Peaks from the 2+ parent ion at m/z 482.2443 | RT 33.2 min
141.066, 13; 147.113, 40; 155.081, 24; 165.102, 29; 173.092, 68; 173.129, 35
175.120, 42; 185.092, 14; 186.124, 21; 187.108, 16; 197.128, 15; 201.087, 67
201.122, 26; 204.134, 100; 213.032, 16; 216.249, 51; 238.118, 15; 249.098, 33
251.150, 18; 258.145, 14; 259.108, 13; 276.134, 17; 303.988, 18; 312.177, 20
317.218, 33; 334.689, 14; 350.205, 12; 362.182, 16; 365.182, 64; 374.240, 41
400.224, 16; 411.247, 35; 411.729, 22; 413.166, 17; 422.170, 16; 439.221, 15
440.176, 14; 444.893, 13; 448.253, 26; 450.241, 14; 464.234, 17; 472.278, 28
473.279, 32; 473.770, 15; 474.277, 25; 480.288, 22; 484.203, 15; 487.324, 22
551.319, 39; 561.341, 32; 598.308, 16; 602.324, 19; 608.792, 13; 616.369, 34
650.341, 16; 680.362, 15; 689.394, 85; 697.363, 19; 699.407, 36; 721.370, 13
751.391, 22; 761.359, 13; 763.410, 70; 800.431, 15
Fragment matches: y1 +K (147.113), y2 +G (204.134), y3 +L (317.218), y4 +G (374.240), y5 +L (487.324), y6 +E (616.369), y7 +M[+15.9949] (763.410), b2 +AE (201.087), y2-H2O (186.124), y2-NH3 (187.108), y7-CH4SO (699.407), b4-CH4SO (413.166), a2 (173.092)
First choice: AEM[+15.9949]ELGLGK (prob. 99%)
PTMs: oxidation on M3
Elemental formula: C40H70N10O15S
Monoisotopic mass: 962.4743 Da
Precursor error: -0.2 ppm
Backbone bonds with an ion: 7 of 8
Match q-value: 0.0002
Source protein: hexokinase (HK1, A0A3Q1M0F0)
Protein positions: 571-579
Measured neutral mass: 962.474 Da
Order taken from the database: A1-E2

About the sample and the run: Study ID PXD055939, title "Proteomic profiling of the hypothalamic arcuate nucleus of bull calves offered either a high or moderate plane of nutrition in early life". The origin of the sample is Bos taurus. The study asks how a high versus moderate plane of nutrition from 2 to 12 weeks of age affects the proteome of the hypothalamic arcuate nucleus in dairy bull calves, in the context of earlier reproductive development. Arcuate nucleus tissue was collected at 12 weeks of age from calves in both diet groups and analysed by label-free proteomics, alongside miRNA and mRNA sequencing. Conditions of this sample: material: hypothalamic arcuate nucleus. The protein sample was treated with trypsin for digestion. Measured on Q Exactive HF (HCD).